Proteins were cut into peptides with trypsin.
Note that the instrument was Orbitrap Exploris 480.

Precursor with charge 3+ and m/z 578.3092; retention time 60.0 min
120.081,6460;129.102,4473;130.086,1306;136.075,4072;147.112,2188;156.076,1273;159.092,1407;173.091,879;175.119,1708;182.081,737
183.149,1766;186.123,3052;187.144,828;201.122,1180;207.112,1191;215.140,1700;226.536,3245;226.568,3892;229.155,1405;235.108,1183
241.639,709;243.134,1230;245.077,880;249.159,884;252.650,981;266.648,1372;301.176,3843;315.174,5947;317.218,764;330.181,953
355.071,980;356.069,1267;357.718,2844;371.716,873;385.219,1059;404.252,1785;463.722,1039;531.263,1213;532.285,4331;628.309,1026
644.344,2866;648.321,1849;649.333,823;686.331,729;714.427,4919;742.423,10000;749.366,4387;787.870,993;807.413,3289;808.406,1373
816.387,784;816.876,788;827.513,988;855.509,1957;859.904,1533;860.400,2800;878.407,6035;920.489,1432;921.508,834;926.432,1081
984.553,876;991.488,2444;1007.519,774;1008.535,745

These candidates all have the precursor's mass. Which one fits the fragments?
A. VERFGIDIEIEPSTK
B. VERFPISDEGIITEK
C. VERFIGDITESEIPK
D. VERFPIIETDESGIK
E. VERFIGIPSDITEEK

Answer: D
Matched b and y ions stand at 4 for A, 8 for B, 4 for C, 15 for D and 4 for E.

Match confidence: 99%
Peaks accounted for: 120.081 F immonium, 129.102 y1-H2O, 130.086 y1-NH3, 147.112 y1, 201.122 a2, 215.140 IE-CO internal, 243.134 IE internal, 245.077 DE internal, 266.648 b4²⁺, 315.174 b5²⁺, 317.218 y3, 371.716 b6²⁺, 385.219 b3, 404.252 y4, 532.285 b4, 648.321 y6, 714.427 a6, 742.423 b6, 749.366 y7, 827.513 a7, 855.509 b7, 860.400 y8-H2O, 878.407 y8, 984.553 b8, 991.488 y9